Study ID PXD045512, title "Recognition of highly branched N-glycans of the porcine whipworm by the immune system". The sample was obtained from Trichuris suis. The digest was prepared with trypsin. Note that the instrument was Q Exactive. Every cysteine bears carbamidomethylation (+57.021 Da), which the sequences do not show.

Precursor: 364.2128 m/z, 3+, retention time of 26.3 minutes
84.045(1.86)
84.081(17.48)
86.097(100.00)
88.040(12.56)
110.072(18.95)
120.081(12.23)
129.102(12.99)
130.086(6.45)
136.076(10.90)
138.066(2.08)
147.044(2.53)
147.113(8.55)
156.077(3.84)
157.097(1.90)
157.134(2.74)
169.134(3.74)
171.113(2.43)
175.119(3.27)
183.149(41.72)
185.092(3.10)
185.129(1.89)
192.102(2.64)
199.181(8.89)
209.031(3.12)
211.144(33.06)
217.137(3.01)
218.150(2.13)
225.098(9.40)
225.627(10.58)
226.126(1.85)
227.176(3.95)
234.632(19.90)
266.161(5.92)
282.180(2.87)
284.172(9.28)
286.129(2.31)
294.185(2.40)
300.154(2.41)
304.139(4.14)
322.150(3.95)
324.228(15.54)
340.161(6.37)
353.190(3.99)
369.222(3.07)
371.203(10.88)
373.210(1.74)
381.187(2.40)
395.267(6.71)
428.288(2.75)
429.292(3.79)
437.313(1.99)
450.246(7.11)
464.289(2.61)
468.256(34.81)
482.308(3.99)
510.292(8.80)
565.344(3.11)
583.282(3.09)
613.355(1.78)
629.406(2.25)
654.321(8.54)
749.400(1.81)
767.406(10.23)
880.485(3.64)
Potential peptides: {"IPLLADPSHK": "99%"}
Mods: none | Elemental formula: C50H83N13O14 | Calculated mass: 1089.6182 Da | Explained intensity: 83% | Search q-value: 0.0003 | Protein match: thioredoxin-dependent peroxiredoxin (M513_03098, A0A085NFM2) | Residues: 101-110 | Taxon: Trichuris suis | Observed mass: 1089.617 Da
Fragment annotation: immonium L/I (86.097), a2+ (183.149), y4+ (468.256), b2+ (211.144), y4++ (234.632), immonium H (110.072), immonium K-NH3 (84.081), b3+ (324.228), y1-H2O+ (129.102), immonium D (88.040), y3+ (371.203), y4-H2O++ (225.627), y7+ (767.406), int(SH) (225.098), y2+ (284.172), int(LL-CO) (199.181), int(PLLAD) (510.292), y1+ (147.113), y6+ (654.321), y4-H2O+ (450.246), int(PLLA) (395.267), y1-NH3+ (130.086), y2-H2O+ (266.161), int(PSH-H2O) (304.139), y3-H2O+ (353.190), int(LL) (227.176), int(PSH) (322.150), y8+ (880.485), int(PS) (185.092), y5+ (583.282), int(LA-CO) (157.134), int(LAD) (300.154), b4+ (437.313), int(PS-CO) (157.097), int(LA) (185.129), y4-H2O++ isotope (226.126), y7-H2O+ (749.400)